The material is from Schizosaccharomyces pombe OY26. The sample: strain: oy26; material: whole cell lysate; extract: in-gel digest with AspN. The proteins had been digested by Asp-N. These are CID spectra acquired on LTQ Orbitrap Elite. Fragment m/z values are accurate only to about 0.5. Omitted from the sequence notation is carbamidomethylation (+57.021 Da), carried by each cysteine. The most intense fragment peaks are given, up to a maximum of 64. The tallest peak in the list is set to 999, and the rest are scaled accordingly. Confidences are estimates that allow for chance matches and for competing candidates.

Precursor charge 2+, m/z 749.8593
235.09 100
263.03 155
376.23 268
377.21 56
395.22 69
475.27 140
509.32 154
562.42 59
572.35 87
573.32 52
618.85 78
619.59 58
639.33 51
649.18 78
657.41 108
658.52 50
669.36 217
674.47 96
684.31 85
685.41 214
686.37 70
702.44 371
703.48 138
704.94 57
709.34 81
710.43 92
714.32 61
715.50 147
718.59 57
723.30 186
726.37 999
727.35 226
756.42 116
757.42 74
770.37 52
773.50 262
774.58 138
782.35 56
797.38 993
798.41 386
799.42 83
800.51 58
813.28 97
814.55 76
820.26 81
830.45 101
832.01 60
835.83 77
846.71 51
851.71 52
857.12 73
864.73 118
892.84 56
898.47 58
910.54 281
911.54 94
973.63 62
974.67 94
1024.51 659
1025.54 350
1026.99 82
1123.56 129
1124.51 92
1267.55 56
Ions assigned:
ion	m/z
y3+	395.22
y4+	509.32
y5+	669.36
y6+	726.37
y7+	797.38
y8+	910.54
y9+	1024.51
y10+	1123.56
y10++	562.42
y11++	618.85
b2+	263.03
b3+	376.23
b4+	475.27
b6+	702.44
b7+	773.50
b8+	830.45
b11+	1267.55
y6-NH3+	709.34
b5-NH3+	572.35
b6-NH3+	685.41
b7-NH3+	756.42
b9-NH3+	973.63
a2+	235.09
a6+	674.47
b6-NH3+ M+1	686.37
b6+ M+1	703.48
y6+ M+1	727.35
b7-NH3+ M+1	757.42
b7+ M+1	774.58
y7+ M+1	798.41
y8+ M+1	911.54
y9+ M+1	1025.54
y10+ M+1	1124.51
Leading candidate: DFLVNLAGCNYGR (almost certain, 99%)
Intensity explained: 76%
Bonds covered: 10 of 12
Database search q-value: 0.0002
From protein: Uncharacterized alpha-1,2-galactosyltransferase C637.06 (SPAC637.06, P78817)
Location: 309-321
Species: Schizosaccharomyces pombe
Observed mass: 1497.704 Da
Order taken from the database: D1-F2, G12-R13